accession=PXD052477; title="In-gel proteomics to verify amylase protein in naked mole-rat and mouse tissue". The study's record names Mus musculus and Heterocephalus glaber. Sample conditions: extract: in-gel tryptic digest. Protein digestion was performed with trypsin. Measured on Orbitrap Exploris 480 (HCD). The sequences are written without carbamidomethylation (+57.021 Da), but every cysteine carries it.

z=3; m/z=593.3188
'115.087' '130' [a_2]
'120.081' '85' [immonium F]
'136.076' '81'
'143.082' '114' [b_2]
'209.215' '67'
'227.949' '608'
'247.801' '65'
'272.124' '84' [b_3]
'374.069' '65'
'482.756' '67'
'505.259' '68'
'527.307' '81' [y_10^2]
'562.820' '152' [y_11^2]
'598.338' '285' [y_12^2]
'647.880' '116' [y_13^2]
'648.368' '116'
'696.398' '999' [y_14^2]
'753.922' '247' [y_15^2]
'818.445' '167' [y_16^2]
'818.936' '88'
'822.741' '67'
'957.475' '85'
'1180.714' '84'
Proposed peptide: AAEDPVAAAPRPFPVGGR
Assignment confidence: high
Elemental formula: C79H124N24O23
Monoisotopic mass: 1776.9271 Da
Mass error: +4.2 ppm
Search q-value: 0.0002
Source protein: Alpha-L-iduronidase isoform X1 (Idua, A0AAX6QYS2)
Protein positions: 537-554
Protein's organism: Heterocephalus glaber